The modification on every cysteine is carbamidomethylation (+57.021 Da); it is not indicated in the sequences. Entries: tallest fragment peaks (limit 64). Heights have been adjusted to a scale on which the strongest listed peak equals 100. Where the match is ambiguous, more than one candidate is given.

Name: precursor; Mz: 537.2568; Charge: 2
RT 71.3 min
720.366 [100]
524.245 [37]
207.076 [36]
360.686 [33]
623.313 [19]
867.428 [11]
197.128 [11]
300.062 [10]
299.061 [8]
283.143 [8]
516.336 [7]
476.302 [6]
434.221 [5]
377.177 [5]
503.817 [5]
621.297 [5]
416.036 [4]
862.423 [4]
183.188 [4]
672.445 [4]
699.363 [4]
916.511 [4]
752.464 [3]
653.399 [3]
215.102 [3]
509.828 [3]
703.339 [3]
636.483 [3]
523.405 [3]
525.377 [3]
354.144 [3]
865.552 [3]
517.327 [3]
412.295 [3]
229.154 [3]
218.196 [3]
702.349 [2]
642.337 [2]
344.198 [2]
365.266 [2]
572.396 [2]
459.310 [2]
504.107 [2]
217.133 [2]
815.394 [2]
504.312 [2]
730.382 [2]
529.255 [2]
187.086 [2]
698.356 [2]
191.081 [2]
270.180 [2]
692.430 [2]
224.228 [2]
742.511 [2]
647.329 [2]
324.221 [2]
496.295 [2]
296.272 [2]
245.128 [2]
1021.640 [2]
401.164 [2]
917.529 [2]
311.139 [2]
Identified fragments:
377.177	y3
524.245	y4
623.313	y5
720.366	y6
360.686	y6(2+)
867.428	y7
434.221	y7(2+)
207.076	b1
354.144	b2
702.349	y6-18
703.339	y6-17
197.128	internal PV
217.133	internal FP-28
245.128	internal FP
344.198	internal FPV
Shortlist:
#1 (carb)-YFPVFSDR (prob. 99%)
Mods: carbamylation on the N-terminus
Molecular formula: C51H68N12O14
Share of listed intensity explained: 64%
Backbone bonds with an ion: 5 of 7
Precursor neutral mass: 1072.499 Da
Residues whose order the peaks leave open: S6-R8

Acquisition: The sample is from Homo sapiens. Experimental condition: strain: BT-474; material: cultured breast cancer cells; extract: full proteome, hydrophilic strong anion exchange fractionation; fraction: 14. The protein sample was treated with trypsin for digestion. Fragmentation = HCD.